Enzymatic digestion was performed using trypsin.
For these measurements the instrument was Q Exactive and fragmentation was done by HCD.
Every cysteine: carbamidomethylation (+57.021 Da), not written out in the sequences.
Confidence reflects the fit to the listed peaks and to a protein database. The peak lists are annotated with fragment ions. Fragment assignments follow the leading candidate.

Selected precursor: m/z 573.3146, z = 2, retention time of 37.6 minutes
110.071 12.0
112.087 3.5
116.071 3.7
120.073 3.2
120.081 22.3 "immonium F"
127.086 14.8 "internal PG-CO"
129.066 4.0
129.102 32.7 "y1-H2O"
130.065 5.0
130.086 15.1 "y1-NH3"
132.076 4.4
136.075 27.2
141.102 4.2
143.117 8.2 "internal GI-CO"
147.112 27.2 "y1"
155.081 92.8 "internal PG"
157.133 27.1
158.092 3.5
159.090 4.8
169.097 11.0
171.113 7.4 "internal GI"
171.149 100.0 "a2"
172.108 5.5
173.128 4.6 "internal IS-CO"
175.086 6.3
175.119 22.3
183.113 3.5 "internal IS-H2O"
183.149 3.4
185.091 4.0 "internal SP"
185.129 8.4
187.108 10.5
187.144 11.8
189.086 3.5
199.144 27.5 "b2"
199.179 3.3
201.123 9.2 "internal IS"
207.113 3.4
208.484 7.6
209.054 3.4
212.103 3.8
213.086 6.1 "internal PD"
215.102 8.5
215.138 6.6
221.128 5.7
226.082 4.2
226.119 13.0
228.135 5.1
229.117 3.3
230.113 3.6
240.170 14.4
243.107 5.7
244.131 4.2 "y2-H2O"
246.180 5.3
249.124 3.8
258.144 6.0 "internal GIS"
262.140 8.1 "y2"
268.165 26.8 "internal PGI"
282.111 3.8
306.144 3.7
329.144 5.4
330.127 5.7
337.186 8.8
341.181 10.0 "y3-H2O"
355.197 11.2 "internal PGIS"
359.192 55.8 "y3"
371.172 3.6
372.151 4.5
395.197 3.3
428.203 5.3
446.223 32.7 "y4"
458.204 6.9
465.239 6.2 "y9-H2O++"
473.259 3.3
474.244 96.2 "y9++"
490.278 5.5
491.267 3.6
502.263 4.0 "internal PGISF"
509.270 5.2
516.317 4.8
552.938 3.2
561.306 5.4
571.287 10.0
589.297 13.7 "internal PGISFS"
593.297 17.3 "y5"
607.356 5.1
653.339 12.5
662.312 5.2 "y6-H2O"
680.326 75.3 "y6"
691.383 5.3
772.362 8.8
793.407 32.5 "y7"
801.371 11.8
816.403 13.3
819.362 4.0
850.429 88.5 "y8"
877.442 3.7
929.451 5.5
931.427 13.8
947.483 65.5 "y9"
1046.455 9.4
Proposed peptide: VVPGISFSPDK [99%]
Modified residues: none; Precursor error: +1.6 ppm; Termini: one end was not made by the enzyme